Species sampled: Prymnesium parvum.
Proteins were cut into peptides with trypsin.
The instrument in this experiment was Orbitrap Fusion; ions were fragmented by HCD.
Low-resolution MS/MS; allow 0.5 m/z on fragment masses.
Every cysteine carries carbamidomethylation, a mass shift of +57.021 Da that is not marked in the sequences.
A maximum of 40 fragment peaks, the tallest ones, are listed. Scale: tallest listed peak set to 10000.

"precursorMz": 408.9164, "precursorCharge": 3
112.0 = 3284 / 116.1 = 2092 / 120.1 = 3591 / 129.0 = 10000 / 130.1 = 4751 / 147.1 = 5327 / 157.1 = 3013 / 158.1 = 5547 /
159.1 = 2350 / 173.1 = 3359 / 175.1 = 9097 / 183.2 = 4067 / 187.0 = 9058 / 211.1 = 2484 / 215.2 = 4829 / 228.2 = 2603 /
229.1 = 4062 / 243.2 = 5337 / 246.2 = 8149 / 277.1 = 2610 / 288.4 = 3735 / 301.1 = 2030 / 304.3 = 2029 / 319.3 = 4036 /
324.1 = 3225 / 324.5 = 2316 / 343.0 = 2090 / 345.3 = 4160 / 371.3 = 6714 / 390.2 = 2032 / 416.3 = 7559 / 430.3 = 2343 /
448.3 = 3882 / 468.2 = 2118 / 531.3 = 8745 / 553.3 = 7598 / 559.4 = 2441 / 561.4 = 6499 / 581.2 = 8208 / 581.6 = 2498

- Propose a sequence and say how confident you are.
  TLRPLLDAVAR
Posterior probability: 99%

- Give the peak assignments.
  175.1,y1+
246.2,y2+
345.3,y3+
416.3,y4+
531.3,y5+
215.2,b2+
371.3,b3+
228.2,y2-H2O+

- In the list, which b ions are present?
  b2 and b3.

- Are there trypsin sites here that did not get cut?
  No missed cleavages.

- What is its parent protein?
  Uncharacterized protein (AB1Y20_012899, A0AB34IMS1), residues 294 to 304.

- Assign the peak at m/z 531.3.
  m/z 531.3: y5+, the last 5 residues (DAVAR), charge 1+.